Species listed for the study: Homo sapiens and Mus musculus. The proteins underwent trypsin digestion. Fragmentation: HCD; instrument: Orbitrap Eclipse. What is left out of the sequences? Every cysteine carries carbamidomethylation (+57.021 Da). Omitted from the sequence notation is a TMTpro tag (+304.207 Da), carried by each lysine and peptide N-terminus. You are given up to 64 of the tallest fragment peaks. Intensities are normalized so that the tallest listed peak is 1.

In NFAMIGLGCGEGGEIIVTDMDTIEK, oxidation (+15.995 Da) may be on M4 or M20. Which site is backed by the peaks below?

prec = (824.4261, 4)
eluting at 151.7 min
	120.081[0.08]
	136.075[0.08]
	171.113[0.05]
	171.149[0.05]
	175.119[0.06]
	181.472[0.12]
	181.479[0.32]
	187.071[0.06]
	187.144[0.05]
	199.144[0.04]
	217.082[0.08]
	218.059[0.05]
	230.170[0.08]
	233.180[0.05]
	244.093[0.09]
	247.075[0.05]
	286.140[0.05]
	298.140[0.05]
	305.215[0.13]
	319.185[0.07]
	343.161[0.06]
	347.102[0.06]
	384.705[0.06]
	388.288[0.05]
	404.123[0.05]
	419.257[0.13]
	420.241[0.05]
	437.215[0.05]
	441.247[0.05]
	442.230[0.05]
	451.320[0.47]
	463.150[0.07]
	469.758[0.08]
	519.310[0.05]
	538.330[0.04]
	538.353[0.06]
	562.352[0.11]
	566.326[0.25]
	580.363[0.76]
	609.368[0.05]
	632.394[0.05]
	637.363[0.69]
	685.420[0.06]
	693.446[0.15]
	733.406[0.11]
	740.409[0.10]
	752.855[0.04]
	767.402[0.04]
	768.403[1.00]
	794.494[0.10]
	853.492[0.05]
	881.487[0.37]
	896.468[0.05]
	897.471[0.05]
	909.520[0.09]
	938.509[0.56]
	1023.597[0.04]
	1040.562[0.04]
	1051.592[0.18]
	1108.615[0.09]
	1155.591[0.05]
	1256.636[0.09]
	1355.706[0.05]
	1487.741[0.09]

M20 bears the modification, and the peptide is NFAMIGLGCGEGGEIIVTDM[Oxidation]DTIEK. b4 at 768.403, b5 at 881.487 and b6 at 938.509 will fit M20 but will not fit M4.

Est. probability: 0.90
Peak annotations: [(451.32, "y1"), (580.36, "y2"), (693.45, "y3"), (794.49, "y4"), (909.52, "y5"), (419.26, "b1"), (566.33, "b2"), (637.36, "b3"), (768.40, "b4"), (881.49, "b5"), (938.51, "b6"), (1051.59, "b7"), (1108.62, "b8"), (562.35, "y2-H2O"), (538.33, "a2"), (609.37, "a3"), (740.41, "a4"), (853.49, "a5"), (1023.60, "a7"), (171.11, "int(IG)"), (187.07, "int(GE)"), (217.08, "int(TD)"), (218.06, "int(GC)"), (244.09, "int(GEG)"), (347.10, "int(CGE)"), (404.12, "int(GCGE)"), (120.08, "immonium F"), (305.22, "tag ion")]